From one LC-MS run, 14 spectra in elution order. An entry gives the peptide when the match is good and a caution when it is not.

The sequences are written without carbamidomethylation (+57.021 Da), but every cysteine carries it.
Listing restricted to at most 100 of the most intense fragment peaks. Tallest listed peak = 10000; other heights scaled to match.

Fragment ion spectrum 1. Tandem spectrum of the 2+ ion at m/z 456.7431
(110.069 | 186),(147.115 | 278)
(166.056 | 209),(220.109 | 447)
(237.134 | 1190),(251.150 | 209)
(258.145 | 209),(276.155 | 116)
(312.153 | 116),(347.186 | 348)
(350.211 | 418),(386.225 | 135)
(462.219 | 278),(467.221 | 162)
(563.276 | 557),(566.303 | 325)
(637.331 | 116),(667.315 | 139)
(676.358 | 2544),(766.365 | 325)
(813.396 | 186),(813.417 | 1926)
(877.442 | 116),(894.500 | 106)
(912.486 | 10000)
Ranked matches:
  VHLTDAEK - almost certain
Formula: C39H65N11O14 | Monoisotopic mass: 911.4712 Da | Backbone bonds with an ion: 7 of 7 | Order not fixed by the main ion series: none
Ions assigned: 147.115 is y1 +K, 276.155 is y2 +E, 347.186 is y3 +A, 462.219 is y4 +D, 563.276 is y5 +T, 676.358 is y6 +L, 813.417 is y7 +H, 237.134 is b2 +VH, 566.303 is b5 +LTD, 637.331 is b6 +A, 766.365 is b7 +E, 258.145 is y2-H2O, 251.150 is internal-HL, 110.069 is H immonium

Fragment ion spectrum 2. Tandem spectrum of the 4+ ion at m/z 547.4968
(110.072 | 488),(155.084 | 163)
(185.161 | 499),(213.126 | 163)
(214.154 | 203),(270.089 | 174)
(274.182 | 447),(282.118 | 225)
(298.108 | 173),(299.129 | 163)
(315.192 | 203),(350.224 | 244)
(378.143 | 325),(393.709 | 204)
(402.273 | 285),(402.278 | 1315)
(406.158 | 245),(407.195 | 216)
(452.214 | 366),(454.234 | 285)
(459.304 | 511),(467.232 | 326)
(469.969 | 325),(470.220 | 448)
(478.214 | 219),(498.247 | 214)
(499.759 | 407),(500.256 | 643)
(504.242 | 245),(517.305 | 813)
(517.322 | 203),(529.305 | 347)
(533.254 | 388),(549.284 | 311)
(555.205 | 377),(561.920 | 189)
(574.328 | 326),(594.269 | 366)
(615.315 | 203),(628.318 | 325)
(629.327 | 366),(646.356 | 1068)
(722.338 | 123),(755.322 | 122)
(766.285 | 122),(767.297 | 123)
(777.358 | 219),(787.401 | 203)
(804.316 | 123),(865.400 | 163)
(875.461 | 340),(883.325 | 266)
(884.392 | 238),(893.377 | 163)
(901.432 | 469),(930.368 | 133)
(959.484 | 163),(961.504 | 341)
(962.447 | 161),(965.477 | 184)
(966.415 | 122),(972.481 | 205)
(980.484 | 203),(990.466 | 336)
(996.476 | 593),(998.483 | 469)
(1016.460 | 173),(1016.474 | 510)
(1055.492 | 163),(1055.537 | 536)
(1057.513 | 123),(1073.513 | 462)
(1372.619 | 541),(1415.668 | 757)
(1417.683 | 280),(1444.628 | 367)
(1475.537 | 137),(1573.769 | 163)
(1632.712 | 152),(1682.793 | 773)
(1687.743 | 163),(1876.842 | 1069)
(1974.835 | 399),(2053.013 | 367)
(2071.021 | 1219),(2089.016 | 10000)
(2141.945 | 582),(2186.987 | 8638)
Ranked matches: no confident match

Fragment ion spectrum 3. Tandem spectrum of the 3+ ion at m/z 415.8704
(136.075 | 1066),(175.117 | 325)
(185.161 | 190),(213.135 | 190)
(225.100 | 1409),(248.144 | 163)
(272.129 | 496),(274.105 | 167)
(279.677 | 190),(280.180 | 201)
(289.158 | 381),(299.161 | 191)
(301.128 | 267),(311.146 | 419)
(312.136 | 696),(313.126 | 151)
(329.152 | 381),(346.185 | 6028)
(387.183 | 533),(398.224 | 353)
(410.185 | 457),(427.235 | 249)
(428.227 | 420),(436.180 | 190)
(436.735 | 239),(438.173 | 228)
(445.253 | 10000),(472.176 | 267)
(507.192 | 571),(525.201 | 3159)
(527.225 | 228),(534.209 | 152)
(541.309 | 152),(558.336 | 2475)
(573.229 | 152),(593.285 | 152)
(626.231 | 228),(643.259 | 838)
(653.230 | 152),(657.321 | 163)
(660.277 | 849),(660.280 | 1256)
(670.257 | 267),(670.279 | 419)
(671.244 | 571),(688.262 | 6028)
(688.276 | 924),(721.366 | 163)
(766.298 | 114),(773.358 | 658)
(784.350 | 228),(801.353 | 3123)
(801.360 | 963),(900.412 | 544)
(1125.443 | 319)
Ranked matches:
  SHGQDYLVGNR - almost certain
Formula: C52H80N18O18 | Monoisotopic mass: 1244.5898 Da | Backbone bonds with an ion: 8 of 10 | Order not fixed by the main ion series: S1-H2, G3-Q4
Ions assigned: 175.117 is y1 +R, 289.158 is y2 +N, 346.185 is y3 +G, 445.253 is y4 +V, 558.336 is y5 +L, 225.100 is b2 +SH, 410.185 is b4 +GQ, 525.201 is b5 +D, 688.262 is b6 +Y, 801.353 is b7 +L, 900.412 is b8 +V, 329.152 is y3-NH3, 428.227 is y4-NH3, 541.309 is y5-NH3, 507.192 is b5-H2O, 670.257 is b6-H2O, 671.244 is b6-NH3, 660.277 is a6, 773.358 is a7, 438.173 is internal-HGQD, 136.075 is Y immonium

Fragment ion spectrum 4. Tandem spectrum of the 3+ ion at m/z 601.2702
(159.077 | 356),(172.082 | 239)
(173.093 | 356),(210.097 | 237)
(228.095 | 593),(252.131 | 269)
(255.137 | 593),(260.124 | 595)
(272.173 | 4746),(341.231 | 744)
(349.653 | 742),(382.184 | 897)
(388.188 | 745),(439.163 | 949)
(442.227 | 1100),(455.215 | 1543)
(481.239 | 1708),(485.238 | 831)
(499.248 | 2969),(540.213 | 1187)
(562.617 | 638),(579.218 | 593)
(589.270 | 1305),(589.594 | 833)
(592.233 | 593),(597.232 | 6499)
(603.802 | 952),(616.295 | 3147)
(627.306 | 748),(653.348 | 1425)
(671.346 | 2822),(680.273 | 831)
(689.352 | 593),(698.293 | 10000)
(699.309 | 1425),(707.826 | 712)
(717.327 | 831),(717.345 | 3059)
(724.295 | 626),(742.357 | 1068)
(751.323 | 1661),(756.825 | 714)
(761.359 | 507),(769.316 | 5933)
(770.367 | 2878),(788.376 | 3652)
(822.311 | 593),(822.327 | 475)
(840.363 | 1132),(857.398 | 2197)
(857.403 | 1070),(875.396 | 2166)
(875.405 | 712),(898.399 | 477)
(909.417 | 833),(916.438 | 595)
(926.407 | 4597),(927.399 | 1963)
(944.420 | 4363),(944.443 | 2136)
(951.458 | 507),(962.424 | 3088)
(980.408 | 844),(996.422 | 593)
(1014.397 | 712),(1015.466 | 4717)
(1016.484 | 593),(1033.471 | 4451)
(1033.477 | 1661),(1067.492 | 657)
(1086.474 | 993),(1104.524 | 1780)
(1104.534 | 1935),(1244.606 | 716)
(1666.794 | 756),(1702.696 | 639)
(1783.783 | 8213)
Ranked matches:
  KGSDEVTASSAATGTS(+79.97)PR - almost certain
Formula: C68H117N22O33P | Monoisotopic mass: 1800.7891 Da | Backbone bonds with an ion: 12 of 17 | Order not fixed by the main ion series: K1-D4, E5-V6, P17-R18
Ions assigned: 272.173 is y2 +PR, 439.163 is y3 +S(+79.97), 540.213 is y4 +T, 597.232 is y5 +G, 698.293 is y6 +T, 349.653 is y6²⁺, 769.316 is y7 +A, 840.363 is y8 +A, 927.399 is y9 +S, 707.826 is y14²⁺, 388.188 is b4, 616.295 is b6 +EV, 717.345 is b7 +T, 788.376 is b8 +A, 875.405 is b9 +S, 962.424 is b10 +S, 1033.477 is b11 +A, 1104.524 is b12 +A, 579.218 is y5-H2O, 680.273 is y6-H2O, 671.346 is y7-H3PO4, 751.323 is y7-H2O, 916.438 is y10-H3PO4, 996.422 is y10-H2O, 699.309 is y14-NH3²⁺, 770.367 is b8-H2O, 857.398 is b9-H2O, 944.443 is b10-H2O, 1015.466 is b11-H2O, 756.825 is b16-H2O²⁺, 689.352 is a7, 159.077 is internal-AS, 173.093 is internal-TA, 260.124 is internal-TAS

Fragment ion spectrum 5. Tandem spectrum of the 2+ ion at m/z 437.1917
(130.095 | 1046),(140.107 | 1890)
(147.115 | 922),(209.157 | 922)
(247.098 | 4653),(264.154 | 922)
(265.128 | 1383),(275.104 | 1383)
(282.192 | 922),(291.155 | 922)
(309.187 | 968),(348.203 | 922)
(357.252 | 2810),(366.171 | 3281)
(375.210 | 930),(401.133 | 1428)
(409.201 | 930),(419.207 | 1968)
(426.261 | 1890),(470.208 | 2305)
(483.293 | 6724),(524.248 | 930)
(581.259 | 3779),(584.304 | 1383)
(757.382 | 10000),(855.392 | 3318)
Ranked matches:
  EYGS(+79.97)PLK - highly likely
Formula: C36H57N8O15P | Monoisotopic mass: 872.3681 Da | Backbone bonds with an ion: 4 of 6 | Order not fixed by the main ion series: E1-Y2, P5-L6
Ions assigned: 147.115 is y1 +K, 357.252 is y3 +PL, 524.248 is y4 +S(+79.97), 581.259 is y5 +G, 483.293 is y5-H3PO4, 275.104 is b2-H2O

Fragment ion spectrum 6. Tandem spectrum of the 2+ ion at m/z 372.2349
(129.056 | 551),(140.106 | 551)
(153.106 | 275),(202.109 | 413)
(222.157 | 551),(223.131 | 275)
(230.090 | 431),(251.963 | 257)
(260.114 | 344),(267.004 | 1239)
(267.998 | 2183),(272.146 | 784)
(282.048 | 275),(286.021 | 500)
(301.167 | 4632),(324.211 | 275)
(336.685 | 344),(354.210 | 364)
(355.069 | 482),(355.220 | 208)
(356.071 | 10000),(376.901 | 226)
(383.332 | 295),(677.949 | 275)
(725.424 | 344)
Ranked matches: no peptide assigned

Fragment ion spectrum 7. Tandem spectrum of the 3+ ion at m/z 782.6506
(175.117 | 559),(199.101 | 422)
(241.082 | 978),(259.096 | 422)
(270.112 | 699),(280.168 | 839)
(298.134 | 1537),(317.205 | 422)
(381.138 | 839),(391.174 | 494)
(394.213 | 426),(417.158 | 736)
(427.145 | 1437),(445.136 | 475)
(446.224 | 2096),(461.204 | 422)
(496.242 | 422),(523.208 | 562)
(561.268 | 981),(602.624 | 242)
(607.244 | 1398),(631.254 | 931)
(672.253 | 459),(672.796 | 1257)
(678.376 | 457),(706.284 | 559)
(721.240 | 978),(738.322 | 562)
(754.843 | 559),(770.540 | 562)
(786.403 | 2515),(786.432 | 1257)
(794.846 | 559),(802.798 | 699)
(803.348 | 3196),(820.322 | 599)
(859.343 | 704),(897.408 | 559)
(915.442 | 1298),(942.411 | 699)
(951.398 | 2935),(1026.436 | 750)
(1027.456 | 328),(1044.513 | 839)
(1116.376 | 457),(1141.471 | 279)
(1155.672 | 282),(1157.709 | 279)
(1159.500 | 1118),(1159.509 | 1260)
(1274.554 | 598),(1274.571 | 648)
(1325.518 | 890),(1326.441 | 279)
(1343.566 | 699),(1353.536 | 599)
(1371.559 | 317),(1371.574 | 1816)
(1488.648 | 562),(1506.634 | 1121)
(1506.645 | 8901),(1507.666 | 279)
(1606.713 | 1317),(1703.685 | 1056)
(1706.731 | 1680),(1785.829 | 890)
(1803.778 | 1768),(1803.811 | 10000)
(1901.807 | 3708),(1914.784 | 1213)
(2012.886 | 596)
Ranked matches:
  EGEEPTVYS(+79.97)DDEEPKDEAAR - almost certain
Formula: C93H141N24O45P | Monoisotopic mass: 2344.9220 Da | Backbone bonds with an ion: 10 of 19 | Order not fixed by the main ion series: E1-E4, P5-T6, Y8-S9, P14-K15, D16-A19
Ions assigned: 175.117 is y1 +R, 561.268 is y5, 786.403 is y7 +PK, 915.442 is y8 +E, 1044.513 is y9 +E, 1159.509 is y10 +D, 1274.554 is y11 +D, 802.798 is y13²⁺ +YS(+79.97), 1703.685 is y14 +V, 1901.807 is y16 +PT, 951.398 is y16²⁺, 1027.456 is y9-NH3, 1343.566 is y12-H3PO4, 1506.634 is y13-H3PO4, 803.348 is y14-H3PO4²⁺, 1706.731 is y15-H3PO4, 1803.811 is y16-H3PO4, 427.145 is b4-H2O

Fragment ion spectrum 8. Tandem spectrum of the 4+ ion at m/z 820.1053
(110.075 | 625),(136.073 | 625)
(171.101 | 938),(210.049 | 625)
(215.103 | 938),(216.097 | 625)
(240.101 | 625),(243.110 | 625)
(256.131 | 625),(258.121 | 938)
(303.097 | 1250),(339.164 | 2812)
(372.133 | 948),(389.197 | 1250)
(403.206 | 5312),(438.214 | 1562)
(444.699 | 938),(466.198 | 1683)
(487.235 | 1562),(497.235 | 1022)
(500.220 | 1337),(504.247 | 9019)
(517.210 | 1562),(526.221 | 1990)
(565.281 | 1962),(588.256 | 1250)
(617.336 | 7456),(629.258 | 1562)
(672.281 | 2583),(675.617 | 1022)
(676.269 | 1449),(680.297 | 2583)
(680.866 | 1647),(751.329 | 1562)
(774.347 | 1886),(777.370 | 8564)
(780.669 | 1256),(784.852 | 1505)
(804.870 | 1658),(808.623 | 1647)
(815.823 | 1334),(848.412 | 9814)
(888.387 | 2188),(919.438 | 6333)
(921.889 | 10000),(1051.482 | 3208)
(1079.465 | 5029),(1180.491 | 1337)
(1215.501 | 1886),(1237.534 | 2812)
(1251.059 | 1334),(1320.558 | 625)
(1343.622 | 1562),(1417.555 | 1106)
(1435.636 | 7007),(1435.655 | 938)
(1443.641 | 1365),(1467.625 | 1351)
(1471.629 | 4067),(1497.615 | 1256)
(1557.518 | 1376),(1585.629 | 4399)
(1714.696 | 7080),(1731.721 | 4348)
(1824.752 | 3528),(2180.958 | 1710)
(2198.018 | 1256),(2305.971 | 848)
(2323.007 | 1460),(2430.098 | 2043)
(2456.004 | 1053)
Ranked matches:
  AADAHVDAHYYEQNEQPTGTCAACITGGNR - almost certain
Formula: C134H201N43O50S2 | Monoisotopic mass: 3276.3949 Da | Backbone bonds with an ion: 17 of 29 | Order not fixed by the main ion series: A1-H5, Y10-E12, N14-E15, P17-T18, G19-T20, G27-R30
Ions assigned: 403.206 is y4, 504.247 is y5 +T, 617.336 is y6 +I, 777.370 is y7 +C, 848.412 is y8 +A, 919.438 is y9 +A, 1079.465 is y10 +C, 1237.534 is y12 +GT, 1435.636 is y14 +PT, 466.198 is b5, 565.281 is b6 +V, 680.297 is b7 +D, 751.329 is b8 +A, 888.387 is b9 +H, 444.699 is b9²⁺, 672.281 is b12²⁺ +YYE, 1471.629 is b13 +Q, 1714.696 is b15 +NE, 921.889 is b16²⁺ +Q, 1215.501 is b22²⁺, 487.235 is y5-NH3, 1320.558 is y13-H2O, 240.101 is b3-H2O, 1824.752 is b16-H2O, 2180.958 is b20-H2O, 215.103 is internal-VD, 216.097 is internal-TGG, 243.110 is internal-QN, 256.131 is internal-PTG, 136.073 is Y immonium

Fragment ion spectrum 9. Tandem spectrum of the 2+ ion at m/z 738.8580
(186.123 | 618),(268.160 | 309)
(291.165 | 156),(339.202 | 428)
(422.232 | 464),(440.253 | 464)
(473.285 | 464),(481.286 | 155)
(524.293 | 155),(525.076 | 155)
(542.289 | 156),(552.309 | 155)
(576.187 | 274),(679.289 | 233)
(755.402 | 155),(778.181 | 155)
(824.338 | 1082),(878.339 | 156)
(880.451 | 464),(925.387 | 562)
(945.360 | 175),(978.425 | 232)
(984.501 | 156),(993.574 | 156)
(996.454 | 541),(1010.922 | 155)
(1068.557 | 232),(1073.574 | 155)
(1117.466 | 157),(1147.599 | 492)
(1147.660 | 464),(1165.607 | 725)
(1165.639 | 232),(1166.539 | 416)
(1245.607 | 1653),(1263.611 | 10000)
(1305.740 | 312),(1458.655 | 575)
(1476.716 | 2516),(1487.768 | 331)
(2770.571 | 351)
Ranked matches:
  NVPGLATPSS(+79.97)PTQK - more likely than not
  NVPGLATPSSPT(+79.97)QK - less likely
  NVPGLAT(+79.97)PSSPTQK - less likely
  NVPGLATPS(+79.97)SPTQK - less likely
Ions assigned for the first candidate: 925.387 is y8, 996.454 is y9 +A, 1166.539 is y11 +GL, 1263.611 is y12 +P, 481.286 is b5, 552.309 is b6 +A, 542.289 is y5-H3PO4, 978.425 is y9-H2O, 1068.557 is y11-H3PO4, 1165.607 is y12-H3PO4, 1245.607 is y12-H2O, 186.123 is a2, 1476.716 is precursor, 339.202 is internal-PGLA, 440.253 is internal-PGLAT

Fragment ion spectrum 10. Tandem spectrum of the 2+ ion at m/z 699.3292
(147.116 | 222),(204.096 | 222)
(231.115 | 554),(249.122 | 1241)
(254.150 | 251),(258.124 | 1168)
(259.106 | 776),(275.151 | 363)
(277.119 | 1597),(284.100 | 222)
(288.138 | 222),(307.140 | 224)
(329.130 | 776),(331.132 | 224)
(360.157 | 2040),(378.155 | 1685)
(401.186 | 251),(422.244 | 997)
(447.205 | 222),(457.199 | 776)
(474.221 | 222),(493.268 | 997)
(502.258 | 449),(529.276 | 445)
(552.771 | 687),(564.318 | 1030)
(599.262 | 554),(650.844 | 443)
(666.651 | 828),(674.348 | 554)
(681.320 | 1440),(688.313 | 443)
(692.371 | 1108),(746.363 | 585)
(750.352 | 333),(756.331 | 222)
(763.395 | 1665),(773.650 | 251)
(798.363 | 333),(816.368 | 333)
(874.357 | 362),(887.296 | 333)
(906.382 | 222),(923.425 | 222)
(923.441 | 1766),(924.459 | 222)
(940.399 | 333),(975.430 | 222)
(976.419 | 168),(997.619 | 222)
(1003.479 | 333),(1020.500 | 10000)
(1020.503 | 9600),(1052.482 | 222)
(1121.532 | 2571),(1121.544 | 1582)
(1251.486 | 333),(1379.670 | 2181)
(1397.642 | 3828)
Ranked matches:
  EFTPCAQAAFQK - almost certain
Formula: C62H92N16O19S | Monoisotopic mass: 1396.6445 Da | Backbone bonds with an ion: 8 of 11 | Order not fixed by the main ion series: E1-F2, F10-K12
Ions assigned: 422.244 is y3 +FQK, 493.268 is y4 +A, 564.318 is y5 +A, 692.371 is y6 +Q, 763.395 is y7 +A, 923.441 is y8 +C, 1020.500 is y9 +P, 1121.544 is y10 +T, 277.119 is b2 +EF, 976.419 is b9, 1003.479 is y9-NH3, 552.771 is y10-NH3²⁺, 259.106 is b2-H2O, 360.157 is b3-H2O, 249.122 is a2, 329.130 is internal-PCA, 599.262 is internal-PCAQAA

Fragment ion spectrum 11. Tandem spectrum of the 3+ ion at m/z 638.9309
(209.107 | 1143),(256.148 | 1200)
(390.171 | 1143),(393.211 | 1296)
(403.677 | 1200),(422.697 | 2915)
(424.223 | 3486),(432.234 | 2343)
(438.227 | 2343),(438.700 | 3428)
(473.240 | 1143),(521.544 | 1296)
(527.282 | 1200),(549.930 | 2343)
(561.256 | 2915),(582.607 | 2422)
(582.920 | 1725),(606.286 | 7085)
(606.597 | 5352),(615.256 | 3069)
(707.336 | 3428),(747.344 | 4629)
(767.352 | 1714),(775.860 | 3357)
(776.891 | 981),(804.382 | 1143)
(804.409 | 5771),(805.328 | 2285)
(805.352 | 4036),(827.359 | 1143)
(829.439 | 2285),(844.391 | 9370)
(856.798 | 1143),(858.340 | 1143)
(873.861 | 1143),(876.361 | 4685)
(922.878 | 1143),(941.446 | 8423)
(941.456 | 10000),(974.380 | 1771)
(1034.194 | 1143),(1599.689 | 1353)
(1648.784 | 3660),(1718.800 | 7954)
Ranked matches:
  APS(+79.97)DRSLS(+79.97)PPWEQER - about even
  APSDRS(+79.97)LS(+79.97)PPWEQER - less likely
  APS(+79.97)DRS(+79.97)LSPPWEQER - less likely
Ions assigned for the first candidate: 561.256 is y4, 747.344 is y5 +W, 844.391 is y6 +P, 422.697 is y6²⁺, 941.446 is y7 +P, 873.861 is y13²⁺, 827.359 is y6-NH3, 876.361 is b8-H3PO4

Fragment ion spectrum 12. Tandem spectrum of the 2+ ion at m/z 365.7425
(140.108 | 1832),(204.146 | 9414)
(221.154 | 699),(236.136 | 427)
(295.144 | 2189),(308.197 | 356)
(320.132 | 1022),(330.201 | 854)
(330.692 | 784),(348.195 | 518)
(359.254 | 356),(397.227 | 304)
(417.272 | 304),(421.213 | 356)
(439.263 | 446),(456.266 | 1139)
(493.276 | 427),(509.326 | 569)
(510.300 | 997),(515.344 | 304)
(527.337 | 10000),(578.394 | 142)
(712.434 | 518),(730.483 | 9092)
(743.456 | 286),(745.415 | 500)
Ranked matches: unknown

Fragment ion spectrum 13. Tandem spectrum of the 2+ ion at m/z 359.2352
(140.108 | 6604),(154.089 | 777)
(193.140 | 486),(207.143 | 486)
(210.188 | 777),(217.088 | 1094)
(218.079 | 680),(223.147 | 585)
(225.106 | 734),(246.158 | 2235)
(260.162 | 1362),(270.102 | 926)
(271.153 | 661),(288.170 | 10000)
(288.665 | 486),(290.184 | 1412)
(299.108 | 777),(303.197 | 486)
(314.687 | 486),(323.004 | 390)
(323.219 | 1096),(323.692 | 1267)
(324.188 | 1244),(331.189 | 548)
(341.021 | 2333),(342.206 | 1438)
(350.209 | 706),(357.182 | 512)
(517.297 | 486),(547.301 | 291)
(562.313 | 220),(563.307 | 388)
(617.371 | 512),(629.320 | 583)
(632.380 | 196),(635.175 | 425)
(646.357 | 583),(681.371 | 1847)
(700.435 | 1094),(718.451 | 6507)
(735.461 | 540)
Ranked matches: none found

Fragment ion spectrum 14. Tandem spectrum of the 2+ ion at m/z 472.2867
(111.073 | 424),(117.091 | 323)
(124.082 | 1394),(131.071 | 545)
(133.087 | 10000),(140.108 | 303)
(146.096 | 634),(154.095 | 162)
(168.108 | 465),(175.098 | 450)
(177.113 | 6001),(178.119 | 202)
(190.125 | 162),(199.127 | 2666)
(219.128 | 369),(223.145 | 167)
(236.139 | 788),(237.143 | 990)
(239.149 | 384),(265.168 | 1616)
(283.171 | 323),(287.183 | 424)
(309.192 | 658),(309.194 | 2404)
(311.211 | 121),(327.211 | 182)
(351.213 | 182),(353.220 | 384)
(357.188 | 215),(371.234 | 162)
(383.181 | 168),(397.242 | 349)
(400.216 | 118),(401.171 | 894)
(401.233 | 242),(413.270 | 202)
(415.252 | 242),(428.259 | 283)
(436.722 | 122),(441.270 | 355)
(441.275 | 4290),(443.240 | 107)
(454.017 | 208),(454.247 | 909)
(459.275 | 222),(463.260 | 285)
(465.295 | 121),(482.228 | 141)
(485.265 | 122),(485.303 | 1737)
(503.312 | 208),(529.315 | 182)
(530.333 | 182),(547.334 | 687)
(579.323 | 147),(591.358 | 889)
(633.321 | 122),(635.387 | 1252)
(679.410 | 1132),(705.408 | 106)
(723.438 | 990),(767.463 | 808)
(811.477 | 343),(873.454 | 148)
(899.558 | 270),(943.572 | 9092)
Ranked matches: unknown

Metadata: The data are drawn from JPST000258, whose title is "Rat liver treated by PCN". Species: Rattus rattus. Rats received repeated oral doses of the PXR agonist pregnenolone 16alpha-carbonitrile (PCN) for 7 days, and liver was analysed by transcriptomics, proteomics, phosphoproteomics and metabolomics to understand PXR roles in non-genotoxic signalling and energy homeostasis. Homogenate supernatant, membrane and cytosolic fractions were analysed. Sample details: material: liver. The enzyme used for digestion was trypsin. MS used: TripleTOF 5600.